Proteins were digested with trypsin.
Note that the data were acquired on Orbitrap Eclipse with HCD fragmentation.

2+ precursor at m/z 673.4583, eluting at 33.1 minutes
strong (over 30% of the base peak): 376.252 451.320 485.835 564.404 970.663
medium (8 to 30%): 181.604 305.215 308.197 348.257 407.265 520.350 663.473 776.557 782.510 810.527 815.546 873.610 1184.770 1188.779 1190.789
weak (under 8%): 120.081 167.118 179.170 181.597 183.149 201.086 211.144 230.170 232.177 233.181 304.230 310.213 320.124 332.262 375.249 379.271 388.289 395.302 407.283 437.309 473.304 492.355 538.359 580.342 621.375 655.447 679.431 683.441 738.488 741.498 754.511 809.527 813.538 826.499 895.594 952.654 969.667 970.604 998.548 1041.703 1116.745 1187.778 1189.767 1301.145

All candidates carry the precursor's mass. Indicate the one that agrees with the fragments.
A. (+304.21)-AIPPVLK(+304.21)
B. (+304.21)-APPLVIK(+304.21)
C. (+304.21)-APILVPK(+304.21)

Option B, (+304.21)-APPLVIK(+304.21). Tally of matched b and y ions: 9 for A, 13 for B and 8 for C.

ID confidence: firm
Fragment matches: 183.15 is PL-CO internal | 211.14 is PL internal | 305.22 is cleaved tag | 308.20 is PPL internal | 310.21 is PLV internal | 348.26 is a1 | 376.25 is b1 | 407.27 is PPLV internal | 437.31 is y5++ | 451.32 is y1 | 473.30 is b2 | 485.84 is y6++ | 520.35 is PPLVI internal | 564.40 is y2 | 655.45 is a4 | 663.47 is y3 | 683.44 is b4 | 754.51 is a5 | 776.56 is y4 | 782.51 is b5 | 873.61 is y5 | 895.59 is b6 | 970.66 is y6